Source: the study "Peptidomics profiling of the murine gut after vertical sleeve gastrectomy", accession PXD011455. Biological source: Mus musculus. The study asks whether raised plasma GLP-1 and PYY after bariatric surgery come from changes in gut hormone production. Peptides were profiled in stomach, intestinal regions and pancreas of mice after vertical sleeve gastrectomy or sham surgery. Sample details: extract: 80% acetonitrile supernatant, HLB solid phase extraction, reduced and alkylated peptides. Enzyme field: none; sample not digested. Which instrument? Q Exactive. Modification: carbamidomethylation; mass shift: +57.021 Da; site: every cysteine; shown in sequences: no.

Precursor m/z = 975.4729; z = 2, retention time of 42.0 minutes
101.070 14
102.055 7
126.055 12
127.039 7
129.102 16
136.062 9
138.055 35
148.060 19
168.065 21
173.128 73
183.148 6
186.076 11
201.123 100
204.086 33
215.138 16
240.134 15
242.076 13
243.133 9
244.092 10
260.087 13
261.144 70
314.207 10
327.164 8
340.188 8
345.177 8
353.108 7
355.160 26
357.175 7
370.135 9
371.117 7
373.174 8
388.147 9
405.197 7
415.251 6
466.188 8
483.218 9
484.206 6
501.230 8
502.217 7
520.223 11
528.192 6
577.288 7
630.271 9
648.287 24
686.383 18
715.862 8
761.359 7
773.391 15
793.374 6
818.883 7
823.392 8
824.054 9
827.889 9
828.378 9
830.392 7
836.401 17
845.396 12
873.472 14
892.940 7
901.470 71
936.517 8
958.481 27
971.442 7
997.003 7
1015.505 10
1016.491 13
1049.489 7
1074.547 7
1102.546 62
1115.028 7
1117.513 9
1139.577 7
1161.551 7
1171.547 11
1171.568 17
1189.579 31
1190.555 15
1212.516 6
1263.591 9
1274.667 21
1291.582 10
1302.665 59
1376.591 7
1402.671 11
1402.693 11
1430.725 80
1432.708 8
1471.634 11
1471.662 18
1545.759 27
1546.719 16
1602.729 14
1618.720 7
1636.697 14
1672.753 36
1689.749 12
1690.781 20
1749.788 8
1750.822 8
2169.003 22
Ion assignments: immonium Q = 101.070; immonium E = 102.055; y(1) = 148.060; a(2) = 173.128; b(2) = 201.123; internal LT = 215.138; internal DGS-H2O = 242.076; y(2)-H2O = 243.133; internal QD = 244.092; internal DGS = 260.087; y(2) = 261.144; b(3) = 314.207; internal GSSL = 345.177; internal LQD = 357.175; internal DGSL = 373.174; internal QDGS = 388.147; y(4) = 405.197; b(4) = 415.251; y(5)-H2O = 502.217; y(5) = 520.223; y(6)-H2O = 630.271; y(6) = 648.287; b(6) = 686.383; b(14)^2 = 715.862; y(7) = 761.359; b(16)-NH3^2 = 793.374; y(16)^2 = 818.883; y(8)-H2O = 830.392; b(17)-H2O^2 = 836.401; b(17)^2 = 845.396; a(8) = 873.472; b(18)-H2O^2 = 892.940; b(8) = 901.470; b(9) = 958.481; b(10) = 1015.505; a(11) = 1074.547; b(11) = 1102.546; b(12)-H2O = 1171.568; b(12) = 1189.579; a(13) = 1274.667; b(13) = 1302.665; y(14)-H2O = 1402.671; b(14) = 1430.725; b(15) = 1545.759; y(16)-H2O = 1618.720; b(17)-NH3 = 1672.753
Call: TVLTDRSQGGSSLQDGSLE (prob. 0.99)
Mods: none; Calculated mass: 1948.9338 Da; Mass error: -1.3 ppm; Explained intensity: 62%; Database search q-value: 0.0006; Protein match: Lysosomal alpha-mannosidase (Man2b1, O09159)